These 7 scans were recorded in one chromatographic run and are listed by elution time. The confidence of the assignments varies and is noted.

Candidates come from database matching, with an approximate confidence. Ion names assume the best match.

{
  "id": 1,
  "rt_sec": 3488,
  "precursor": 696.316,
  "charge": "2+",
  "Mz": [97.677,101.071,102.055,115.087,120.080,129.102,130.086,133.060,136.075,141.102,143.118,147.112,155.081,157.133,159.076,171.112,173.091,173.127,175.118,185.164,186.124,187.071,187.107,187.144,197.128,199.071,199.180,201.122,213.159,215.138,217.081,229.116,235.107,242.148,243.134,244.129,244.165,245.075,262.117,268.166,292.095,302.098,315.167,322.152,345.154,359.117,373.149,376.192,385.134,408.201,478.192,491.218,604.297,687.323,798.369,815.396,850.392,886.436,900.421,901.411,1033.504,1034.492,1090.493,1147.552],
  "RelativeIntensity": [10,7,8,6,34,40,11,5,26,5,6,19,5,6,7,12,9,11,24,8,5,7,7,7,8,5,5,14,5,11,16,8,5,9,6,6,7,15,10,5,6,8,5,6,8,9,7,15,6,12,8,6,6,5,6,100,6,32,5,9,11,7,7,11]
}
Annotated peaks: [(175.118, "y1 +R"), (376.192, "y3 +SN"), (491.218, "y4 +D"), (604.297, "y5 +L"), (815.396, "y7 +PN"), (408.201, "y7++"), (886.436, "y8 +A"), (1033.504, "y9 +F"), (1147.552, "y11 +GG"), (245.075, "b2 +DE"), (302.098, "b3 +G"), (359.117, "b4 +G"), (901.411, "b9"), (798.369, "y7-NH3"), (217.081, "a2"), (159.076, "EG-CO internal"), (187.071, "EG internal"), (201.122, "LD-CO internal"), (229.116, "LD internal"), (262.117, "GGF internal"), (102.055, "imm. E"), (120.080, "imm. F")]
Best candidate: DEGGFAPNLDSNR 0.99

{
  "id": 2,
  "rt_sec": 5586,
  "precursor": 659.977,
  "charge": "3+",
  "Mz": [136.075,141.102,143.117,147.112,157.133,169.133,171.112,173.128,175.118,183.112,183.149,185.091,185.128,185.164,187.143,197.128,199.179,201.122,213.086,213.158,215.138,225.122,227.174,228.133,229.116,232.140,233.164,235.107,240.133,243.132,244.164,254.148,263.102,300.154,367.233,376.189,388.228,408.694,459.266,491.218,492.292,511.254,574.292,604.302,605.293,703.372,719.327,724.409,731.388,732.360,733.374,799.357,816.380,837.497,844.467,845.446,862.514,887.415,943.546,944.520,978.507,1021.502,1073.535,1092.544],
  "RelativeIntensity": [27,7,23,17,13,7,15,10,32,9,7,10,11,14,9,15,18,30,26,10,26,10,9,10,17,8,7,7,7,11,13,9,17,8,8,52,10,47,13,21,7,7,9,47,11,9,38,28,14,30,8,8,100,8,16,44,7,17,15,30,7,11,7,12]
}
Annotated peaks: [(175.118, "y1 +R"), (376.189, "y3 +SN"), (491.218, "y4 +D"), (604.302, "y5 +L"), (719.327, "y6 +N[+0.9840]"), (816.380, "y7 +P"), (408.694, "y7++"), (171.112, "b2 +GL"), (799.357, "y7-NH3"), (240.133, "b3-H2O"), (143.117, "a2"), (228.133, "GLG internal")]
Best candidate: GLSTGLGDEGGFAPN[+0.9840]LDSNR 0.90

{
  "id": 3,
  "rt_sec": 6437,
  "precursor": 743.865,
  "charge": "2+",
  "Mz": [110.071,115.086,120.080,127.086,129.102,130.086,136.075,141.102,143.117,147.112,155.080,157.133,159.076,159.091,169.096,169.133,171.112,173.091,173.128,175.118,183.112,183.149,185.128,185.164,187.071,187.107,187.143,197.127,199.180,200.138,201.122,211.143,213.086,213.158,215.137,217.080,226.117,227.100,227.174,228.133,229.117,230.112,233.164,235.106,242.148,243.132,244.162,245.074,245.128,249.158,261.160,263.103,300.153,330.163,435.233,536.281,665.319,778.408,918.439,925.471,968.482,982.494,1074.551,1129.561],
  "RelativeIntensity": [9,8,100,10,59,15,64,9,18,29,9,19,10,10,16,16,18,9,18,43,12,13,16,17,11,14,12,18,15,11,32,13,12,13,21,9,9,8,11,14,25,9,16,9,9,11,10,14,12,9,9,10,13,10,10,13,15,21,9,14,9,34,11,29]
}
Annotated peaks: [(175.118, "y1 +R"), (435.233, "y3 +PY"), (536.281, "y4 +T"), (665.319, "y5 +E"), (778.408, "y6 +L"), (925.471, "y7 +F"), (982.494, "y8 +G"), (1129.561, "y9 +F"), (229.117, "b2 +LN[+0.9840]"), (201.122, "a2"), (330.163, "a3"), (120.080, "imm. F"), (136.075, "imm. Y")]
Best candidate: LN[+0.9840]EFGFLETPYR 0.98

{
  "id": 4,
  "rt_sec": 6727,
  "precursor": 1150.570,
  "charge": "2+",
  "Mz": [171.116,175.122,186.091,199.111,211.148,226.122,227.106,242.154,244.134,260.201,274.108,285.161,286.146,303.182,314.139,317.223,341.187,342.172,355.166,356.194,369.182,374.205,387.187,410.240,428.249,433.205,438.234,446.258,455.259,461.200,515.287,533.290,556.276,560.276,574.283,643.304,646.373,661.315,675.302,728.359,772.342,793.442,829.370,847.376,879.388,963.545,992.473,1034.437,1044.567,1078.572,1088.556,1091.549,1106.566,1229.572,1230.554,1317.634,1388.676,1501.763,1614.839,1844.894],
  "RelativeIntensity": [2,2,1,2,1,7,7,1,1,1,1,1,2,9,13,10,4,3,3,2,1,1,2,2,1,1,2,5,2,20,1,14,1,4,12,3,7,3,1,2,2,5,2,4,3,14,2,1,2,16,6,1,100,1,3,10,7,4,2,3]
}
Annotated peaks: [(175.122, "y1 +R"), (303.182, "y2 +Q"), (560.276, "y5 +AAD"), (675.302, "y6 +D"), (879.388, "y8 +GF"), (992.473, "y9 +I"), (1614.839, "y15"), (1844.894, "y17 +N[+0.9840]D"), (171.116, "b2 +AV"), (242.154, "b3 +A"), (356.194, "b4 +N"), (455.259, "b5 +V"), (286.146, "y2-NH3"), (438.234, "b5-NH3")]
Best candidate: AVANVN[+0.9840]DVIAPEIIGFDAADQR via the M+1 peak 0.75

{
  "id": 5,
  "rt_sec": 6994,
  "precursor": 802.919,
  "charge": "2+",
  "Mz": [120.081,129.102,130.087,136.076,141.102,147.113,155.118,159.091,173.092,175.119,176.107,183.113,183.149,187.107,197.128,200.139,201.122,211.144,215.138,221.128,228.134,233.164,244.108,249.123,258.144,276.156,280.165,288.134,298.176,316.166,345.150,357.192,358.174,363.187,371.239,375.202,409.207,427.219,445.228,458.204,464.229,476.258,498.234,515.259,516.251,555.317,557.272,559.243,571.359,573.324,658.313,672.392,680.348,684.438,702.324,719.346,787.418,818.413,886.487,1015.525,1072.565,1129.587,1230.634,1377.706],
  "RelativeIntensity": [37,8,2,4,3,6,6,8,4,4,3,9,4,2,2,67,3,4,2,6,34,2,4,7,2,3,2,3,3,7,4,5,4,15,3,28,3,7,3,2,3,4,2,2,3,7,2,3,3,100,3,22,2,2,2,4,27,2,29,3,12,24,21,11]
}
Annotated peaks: no ion series assigned
Best candidate: unidentified

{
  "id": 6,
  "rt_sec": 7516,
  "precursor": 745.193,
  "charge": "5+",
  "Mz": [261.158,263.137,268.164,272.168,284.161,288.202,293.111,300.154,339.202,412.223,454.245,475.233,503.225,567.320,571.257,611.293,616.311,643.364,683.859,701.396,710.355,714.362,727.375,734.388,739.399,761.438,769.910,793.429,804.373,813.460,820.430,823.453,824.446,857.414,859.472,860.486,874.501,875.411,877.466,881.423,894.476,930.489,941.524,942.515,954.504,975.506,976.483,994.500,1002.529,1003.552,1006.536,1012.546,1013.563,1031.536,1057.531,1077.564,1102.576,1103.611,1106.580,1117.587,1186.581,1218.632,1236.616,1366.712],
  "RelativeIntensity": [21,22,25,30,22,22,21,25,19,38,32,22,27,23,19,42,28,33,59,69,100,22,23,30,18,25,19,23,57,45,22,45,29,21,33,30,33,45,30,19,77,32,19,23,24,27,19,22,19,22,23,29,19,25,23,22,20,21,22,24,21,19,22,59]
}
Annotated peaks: [(288.202, "y2 +LR"), (643.364, "y5 +HAF"), (813.460, "y7 +AV"), (941.524, "y8 +Q"), (1012.546, "y9 +A"), (1366.712, "y12 +PEQ"), (683.859, "y12++"), (734.388, "y13++ +T"), (769.910, "y14++ +A"), (820.430, "y15++ +T"), (611.293, "b6"), (710.355, "b7 +V"), (823.453, "b8 +L"), (412.223, "b8++"), (894.476, "b9 +A"), (1057.531, "b10 +Y"), (1186.581, "b11 +E"), (975.506, "b19-H2O++"), (454.245, "PVWA internal")]
Best candidate: HPASAFVLAYEPVWAIGTGLTATPEQAQAVHAFLR via the M+2 peak 0.90

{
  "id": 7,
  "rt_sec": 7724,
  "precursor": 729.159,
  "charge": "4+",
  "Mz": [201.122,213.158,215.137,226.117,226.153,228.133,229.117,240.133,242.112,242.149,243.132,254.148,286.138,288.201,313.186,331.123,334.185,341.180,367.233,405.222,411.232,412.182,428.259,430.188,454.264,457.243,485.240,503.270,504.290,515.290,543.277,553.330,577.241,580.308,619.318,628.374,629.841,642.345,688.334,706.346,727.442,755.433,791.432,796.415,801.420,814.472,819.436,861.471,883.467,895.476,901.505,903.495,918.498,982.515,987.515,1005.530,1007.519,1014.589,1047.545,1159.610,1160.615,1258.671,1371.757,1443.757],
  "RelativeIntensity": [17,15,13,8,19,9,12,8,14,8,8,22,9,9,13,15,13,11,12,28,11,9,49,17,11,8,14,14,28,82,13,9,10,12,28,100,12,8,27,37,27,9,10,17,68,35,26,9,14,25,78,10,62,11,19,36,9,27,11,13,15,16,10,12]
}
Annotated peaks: [(428.259, "y4"), (515.290, "y5 +S"), (628.374, "y6 +L"), (727.442, "y7 +V"), (814.472, "y8 +S"), (901.505, "y9 +S"), (1014.589, "y10 +I"), (334.185, "b3 +[+26.0157]-LGH"), (405.222, "b4 +A"), (504.290, "b5 +V"), (619.318, "b6 +D"), (706.346, "b7 +S"), (819.436, "b8 +I"), (918.498, "b9 +V"), (1005.530, "b10 +S"), (503.270, "b10++"), (1159.610, "b12 +PG"), (580.308, "b12++"), (1258.671, "b13 +V"), (629.841, "b13++"), (1371.757, "b14 +I"), (411.232, "y4-NH3"), (688.334, "b7-H2O"), (801.420, "b8-H2O"), (987.515, "b10-H2O"), (791.432, "a8"), (201.122, "SI internal"), (213.158, "IV internal"), (229.117, "EV internal"), (242.112, "SPG internal"), (254.148, "PGV internal"), (286.138, "AVD internal"), (331.123, "SGGE internal"), (341.180, "VSPG internal"), (367.233, "PGVI internal"), (553.330, "PGVIVS internal"), (1160.615, "b12 13C")]
Best candidate: [+26.0157]-LGHAVDSIVSPGVIVSGGEVISSVLSPGVR 0.90

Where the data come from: The sample was digested using trypsin. Note that the data were acquired on Q Exactive Plus with HCD fragmentation.